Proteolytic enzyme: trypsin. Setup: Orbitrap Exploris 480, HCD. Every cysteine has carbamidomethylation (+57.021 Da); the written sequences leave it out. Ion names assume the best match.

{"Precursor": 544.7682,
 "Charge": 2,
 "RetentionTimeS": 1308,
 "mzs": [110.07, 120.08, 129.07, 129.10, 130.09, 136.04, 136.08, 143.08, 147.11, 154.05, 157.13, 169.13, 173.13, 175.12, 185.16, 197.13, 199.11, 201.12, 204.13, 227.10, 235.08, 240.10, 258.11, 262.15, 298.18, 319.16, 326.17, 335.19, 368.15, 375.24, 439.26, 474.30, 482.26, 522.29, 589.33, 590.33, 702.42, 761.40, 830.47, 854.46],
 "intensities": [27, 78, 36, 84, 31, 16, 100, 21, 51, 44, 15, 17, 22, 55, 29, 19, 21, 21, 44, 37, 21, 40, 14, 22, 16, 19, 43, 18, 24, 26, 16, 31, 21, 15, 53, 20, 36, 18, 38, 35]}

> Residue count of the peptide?
Residue count: 10.

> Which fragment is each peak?
ion	m/z
y1-H2O+	129.10
imm. F	120.08
y1+	147.11
y8+	854.46
y1-NH3+	130.09
b2+	235.08
y4+	482.26
y3+	335.19
y5++	298.18

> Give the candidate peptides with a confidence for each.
{"SM(+15.99)TGTIFSTK": "99%"}

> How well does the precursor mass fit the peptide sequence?
The mass error is -0.1 ppm, as the calculated m/z is 544.7683.

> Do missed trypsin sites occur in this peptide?
There are none.

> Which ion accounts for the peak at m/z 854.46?
The ion observed at m/z 854.46 is y8+. It represents the last 8 residues (TGTIFSTK), charge 1+.